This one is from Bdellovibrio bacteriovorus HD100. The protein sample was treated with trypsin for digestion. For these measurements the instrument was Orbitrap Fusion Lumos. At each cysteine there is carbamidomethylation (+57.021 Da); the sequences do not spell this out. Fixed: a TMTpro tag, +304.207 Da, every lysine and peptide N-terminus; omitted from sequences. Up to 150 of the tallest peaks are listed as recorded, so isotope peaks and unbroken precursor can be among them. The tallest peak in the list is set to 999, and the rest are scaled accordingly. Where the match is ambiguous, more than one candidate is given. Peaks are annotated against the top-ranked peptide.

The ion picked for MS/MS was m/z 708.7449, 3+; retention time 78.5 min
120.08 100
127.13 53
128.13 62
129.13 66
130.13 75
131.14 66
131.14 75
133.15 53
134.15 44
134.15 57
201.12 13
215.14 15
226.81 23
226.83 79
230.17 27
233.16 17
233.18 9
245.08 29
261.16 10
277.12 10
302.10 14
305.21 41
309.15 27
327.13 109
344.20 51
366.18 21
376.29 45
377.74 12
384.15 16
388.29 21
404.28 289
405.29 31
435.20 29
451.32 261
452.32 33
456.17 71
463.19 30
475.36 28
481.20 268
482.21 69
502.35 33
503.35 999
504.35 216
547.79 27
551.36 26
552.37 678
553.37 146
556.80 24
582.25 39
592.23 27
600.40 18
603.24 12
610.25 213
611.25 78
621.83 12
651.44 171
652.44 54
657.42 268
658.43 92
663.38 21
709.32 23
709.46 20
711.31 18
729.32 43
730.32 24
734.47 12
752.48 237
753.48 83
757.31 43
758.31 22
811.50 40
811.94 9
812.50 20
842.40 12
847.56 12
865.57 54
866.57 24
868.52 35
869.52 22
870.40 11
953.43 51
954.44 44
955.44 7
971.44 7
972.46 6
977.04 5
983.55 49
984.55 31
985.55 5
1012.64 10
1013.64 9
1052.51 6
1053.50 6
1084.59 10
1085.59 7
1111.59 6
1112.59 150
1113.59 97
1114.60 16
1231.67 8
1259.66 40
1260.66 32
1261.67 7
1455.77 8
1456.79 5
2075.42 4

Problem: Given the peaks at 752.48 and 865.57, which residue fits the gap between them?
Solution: For a gap of 113.09, the match is leucine or isoleucine (L/I), with residue mass 113.08.

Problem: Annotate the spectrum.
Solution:
y1 +K 451.32
y2 +T 552.37
y3 +V 651.44
y4 +T 752.48
y5 +L 865.57
y6 +F 1012.64
b1 +V 404.28
b2 +V 503.35
b3 +P 600.40
b4 +G 657.42
b6 +PG 811.50
b7 +G 868.52
b8 +D 983.55
b9 +E 1112.59
b10 +F 1259.66
y4-H2O 734.47
y5-H2O 847.56
b12-H2O 1455.77
a1 376.29
a2 475.36
a9 1084.59
a10 1231.67
internal-TV 201.12
internal-LT 215.14
internal-FL-CO 233.16
internal-DE 245.08
internal-FL 261.16
internal-EF 277.12
internal-GDE 302.10
internal-PGPG 309.15
internal-PGGD 327.13
internal-PGPGG 366.18
internal-PGGDE 456.17
internal-PGPGGD 481.20
internal-PGGDEF 603.24
F immonium 120.08
cleaved tag 305.21
tag reporter 127.13
tag reporter 128.13
tag reporter 129.13
tag reporter 130.13
tag reporter 131.14
tag reporter 131.14
tag reporter 133.15
tag reporter 134.15
tag reporter 134.15
b1 isotope 405.29
y1 isotope 452.32
internal-PGPGGD isotope 482.21
b2 isotope 504.35
y2 isotope 553.37
y3 isotope 652.44
b4 isotope 658.43
y4 isotope 753.48
b6 isotope 812.50
y5 isotope 866.57
b7 isotope 869.52
b8 isotope 984.55
b8 2nd isotope 985.55
y6 isotope 1013.64
a9 isotope 1085.59
b9 isotope 1113.59
b9 2nd isotope 1114.60
b10 isotope 1260.66
b12-H2O isotope 1456.79

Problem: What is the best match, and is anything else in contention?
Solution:
- VVPGPGGDEFLTVTK (confidence 99%)

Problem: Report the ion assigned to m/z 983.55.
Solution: The peak at m/z 983.55 comes from b8, that is, the first 8 residues (VVPGPGGD), charge 1+.